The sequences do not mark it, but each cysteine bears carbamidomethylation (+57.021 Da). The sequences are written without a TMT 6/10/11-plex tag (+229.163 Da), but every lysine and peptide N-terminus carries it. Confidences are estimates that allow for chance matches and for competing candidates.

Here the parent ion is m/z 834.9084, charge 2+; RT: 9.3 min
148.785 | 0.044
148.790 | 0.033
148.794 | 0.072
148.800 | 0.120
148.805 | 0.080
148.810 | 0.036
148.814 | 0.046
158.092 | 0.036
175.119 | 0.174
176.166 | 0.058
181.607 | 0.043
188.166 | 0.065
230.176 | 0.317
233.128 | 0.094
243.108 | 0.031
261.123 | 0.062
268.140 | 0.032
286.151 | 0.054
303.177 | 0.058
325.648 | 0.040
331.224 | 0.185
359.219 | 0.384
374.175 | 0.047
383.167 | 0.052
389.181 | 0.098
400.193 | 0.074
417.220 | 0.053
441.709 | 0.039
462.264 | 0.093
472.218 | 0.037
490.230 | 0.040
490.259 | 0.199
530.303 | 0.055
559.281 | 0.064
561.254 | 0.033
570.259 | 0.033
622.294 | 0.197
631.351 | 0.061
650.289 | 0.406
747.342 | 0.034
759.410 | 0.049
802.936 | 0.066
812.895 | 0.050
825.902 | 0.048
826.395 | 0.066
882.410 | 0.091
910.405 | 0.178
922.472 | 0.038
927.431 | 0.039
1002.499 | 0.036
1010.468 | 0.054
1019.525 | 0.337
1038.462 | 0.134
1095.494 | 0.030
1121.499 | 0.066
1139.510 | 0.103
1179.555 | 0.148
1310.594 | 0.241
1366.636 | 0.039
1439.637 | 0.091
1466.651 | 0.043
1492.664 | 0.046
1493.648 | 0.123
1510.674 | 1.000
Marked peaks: 175.119 (y1), 303.177 (y2), 417.220 (y3), 530.303 (y4), 631.351 (y5), 759.410 (y6), 922.472 (y7), 1019.525 (y8), 1179.555 (y9), 1310.594 (y10), 650.289 (b3), 747.342 (b4), 910.405 (b5), 1038.462 (b6), 1139.510 (b7), 1366.636 (b9), 158.092 (y1-NH3), 286.151 (y2-NH3), 400.193 (y3-NH3), 1002.499 (y8-NH3), 1121.499 (b7-H2O), 622.294 (a3), 882.410 (a5), 1010.468 (a6), 825.902 (parent-H2O++), 826.395 (parent-NH3++), 233.128 (int(PY-CO)), 243.108 (int(NQ)), 261.123 (int(PY)), 389.181 (int(PYQ)), 490.230 (int(PYQT))
Possible identities:
* EMCPYQTLNQR (high)
Chemical formula: C67[13C]4H114N19[15N]O22S2 | Share of listed intensity explained: 46% | Observed mass: 1667.802 Da | Order not shown by the fragments: none

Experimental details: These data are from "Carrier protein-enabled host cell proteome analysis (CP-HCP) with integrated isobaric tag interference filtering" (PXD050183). Source species: Escherichia coli. Recorded for this sample: strain: DH5-alpha; material: cell lysate digest; medium: LB broth. The enzyme used for digestion was trypsin. Recorded with HCD fragmentation (instrument: Orbitrap Fusion).